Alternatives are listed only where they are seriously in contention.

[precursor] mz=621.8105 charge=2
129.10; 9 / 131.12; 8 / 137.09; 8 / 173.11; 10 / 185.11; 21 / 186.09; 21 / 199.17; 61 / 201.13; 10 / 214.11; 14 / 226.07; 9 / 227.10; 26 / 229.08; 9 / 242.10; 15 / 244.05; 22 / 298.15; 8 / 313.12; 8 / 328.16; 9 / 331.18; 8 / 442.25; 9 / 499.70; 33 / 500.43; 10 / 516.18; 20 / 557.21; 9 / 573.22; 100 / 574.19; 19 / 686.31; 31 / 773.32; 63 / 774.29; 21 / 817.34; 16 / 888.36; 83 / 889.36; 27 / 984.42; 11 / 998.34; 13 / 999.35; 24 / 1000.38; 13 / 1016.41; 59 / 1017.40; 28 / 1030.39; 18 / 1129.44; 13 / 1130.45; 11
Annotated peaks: y1 (185.11); y4 (516.18); y5 (573.22); y6 (686.31); y7 (773.32); y8 (888.36); y9 (1016.41); y10 (1129.44); b2 (227.10); b5 (557.21); y2-NH3 (328.16); y9-H2O (998.34); y9-NH3 (999.35); y9-H2O++ (499.70); a2 (199.17); a4 (442.25); y5 M+1 (574.19); y7 M+1 (774.29); y8 M+1 (889.36); y9-NH3 M+1 (1000.38); y9 M+1 (1017.40); y10 M+1 (1130.45)
Best match: ILQDSLGGNC[Carbamidomethyl]R[Label:13C(6)15N(4)]
Probability correct: 99%
Runners-up: -
Mods: carbamidomethylation on C10 and a heavy SILAC label on R11
Monoisotopic mass: 1241.6062 Da
Intensity explained: 76%
Bond coverage: 8 of 10
Order not fixed by the main ion series: G8-C10

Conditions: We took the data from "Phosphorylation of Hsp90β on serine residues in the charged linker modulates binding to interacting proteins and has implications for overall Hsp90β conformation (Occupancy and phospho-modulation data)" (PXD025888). Species: Homo sapiens. Instrument | Orbitrap Fusion. Fragment m/z values are accurate only to about 0.5.